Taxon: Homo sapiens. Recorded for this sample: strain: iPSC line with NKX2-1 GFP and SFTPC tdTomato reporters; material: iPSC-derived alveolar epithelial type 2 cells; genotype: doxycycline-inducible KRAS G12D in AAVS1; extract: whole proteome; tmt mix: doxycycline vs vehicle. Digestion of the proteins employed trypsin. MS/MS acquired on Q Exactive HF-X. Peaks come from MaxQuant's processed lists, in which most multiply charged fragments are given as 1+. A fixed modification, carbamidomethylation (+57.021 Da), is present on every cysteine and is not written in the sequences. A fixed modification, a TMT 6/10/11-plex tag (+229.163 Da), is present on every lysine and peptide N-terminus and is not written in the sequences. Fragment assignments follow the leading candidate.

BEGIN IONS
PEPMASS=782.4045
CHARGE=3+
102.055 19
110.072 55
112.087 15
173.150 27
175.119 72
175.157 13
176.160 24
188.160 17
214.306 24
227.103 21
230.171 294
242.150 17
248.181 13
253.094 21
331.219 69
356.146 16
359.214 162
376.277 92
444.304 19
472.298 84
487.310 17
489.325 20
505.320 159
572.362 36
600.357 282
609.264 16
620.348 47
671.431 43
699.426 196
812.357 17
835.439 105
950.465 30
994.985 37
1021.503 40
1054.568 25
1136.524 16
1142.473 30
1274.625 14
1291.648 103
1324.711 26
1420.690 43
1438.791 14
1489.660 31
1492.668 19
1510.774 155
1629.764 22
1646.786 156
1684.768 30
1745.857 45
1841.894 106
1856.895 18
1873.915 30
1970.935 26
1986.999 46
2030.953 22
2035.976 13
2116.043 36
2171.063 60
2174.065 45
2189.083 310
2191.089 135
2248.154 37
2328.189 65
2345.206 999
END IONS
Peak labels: y1 376.277, y2 505.320, y3 620.348, y5 835.439, y6 950.465, y7 1021.503, y9 1291.648, y10 1420.690, y12 1646.786, y13 1745.857, y14 1873.915, y15 1986.999, b1 359.214, b2 472.298, b3 600.357, b4 699.426, b7 1054.568, b9 1324.711, b11 1510.774, y2-H2O 487.310, y9-NH3 1274.625, y12-NH3 1629.764, y14-NH3 1856.895, a1 331.219, a2 444.304, a3 572.362, a4 671.431, prec 2345.206, internal PE 227.103, internal LQ 242.150, internal PEE 356.146, immonium E 102.055, immonium R-NH3 112.087, intact tag 230.171
Candidate: ELQVPEENRADSQDEK (secure, 99%)
Mods: only the fixed ones
Monoisotopic mass: 2344.1912 Da
Precursor error: +0.2 ppm
Share of listed intensity explained: 72%
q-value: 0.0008
Neutral mass: 2344.192 Da